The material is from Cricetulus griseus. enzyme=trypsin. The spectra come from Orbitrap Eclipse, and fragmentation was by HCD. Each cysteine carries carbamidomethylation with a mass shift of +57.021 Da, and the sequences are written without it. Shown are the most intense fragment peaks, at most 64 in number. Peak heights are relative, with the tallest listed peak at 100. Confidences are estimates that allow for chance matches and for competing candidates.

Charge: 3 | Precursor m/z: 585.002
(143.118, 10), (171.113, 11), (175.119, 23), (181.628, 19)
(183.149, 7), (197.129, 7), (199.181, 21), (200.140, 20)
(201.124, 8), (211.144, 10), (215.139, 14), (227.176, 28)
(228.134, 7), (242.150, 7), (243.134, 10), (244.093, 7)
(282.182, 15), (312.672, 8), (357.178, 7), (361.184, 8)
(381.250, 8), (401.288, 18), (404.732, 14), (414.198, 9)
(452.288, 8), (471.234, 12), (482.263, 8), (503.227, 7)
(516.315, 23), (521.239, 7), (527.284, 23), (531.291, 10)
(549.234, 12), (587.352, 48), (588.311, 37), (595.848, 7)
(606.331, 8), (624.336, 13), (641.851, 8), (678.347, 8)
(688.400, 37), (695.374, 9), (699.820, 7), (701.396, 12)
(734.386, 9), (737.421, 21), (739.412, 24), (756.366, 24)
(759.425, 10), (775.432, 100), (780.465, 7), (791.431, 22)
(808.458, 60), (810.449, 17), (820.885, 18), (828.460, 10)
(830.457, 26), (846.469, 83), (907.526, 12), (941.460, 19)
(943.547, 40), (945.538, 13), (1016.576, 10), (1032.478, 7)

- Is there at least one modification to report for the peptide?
  No, none to report.

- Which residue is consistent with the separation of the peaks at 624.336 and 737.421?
  The two peaks differ by 113.085; this matches leucine or isoleucine (L/I), residue mass 113.084.

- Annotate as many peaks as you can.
  175.12 y1 | 401.29 y3 | 516.32 y4 | 587.35 y5 | 688.40 y6 | 775.43 y7 | 846.47 y8 | 945.54 y9 | 1016.58 y10 | 171.11 b2 | 414.20 b4 | 527.28 b5 | 624.34 b6 | 737.42 b7 | 808.46 b8 | 907.53 b9 | 828.46 y8-H2O | 606.33 b6-H2O | 791.43 b8-NH3 | 143.12 a2 | 780.47 a8 | 183.15 internal LP-CO | 199.18 internal LI-CO | 211.14 internal LP | 215.14 internal EL-CO | 227.18 internal LI | 242.15 internal AVA | 243.13 internal EL | 244.09 internal NE | 282.18 internal PLA | 357.18 internal NEL | 381.25 internal PLAV | 452.29 internal PLAVA

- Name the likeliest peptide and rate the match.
  1) LGNELPLAVASTADLIR - 0.99

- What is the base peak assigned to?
  That's y7 at m/z 775.432, in other words the last 7 residues (STADLIR), charge 1+.

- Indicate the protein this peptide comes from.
  LAS1-like (S. cerevisiae) (A0A8C2N2S0), residues 65 to 81; it is shared, with other genes numbering 2.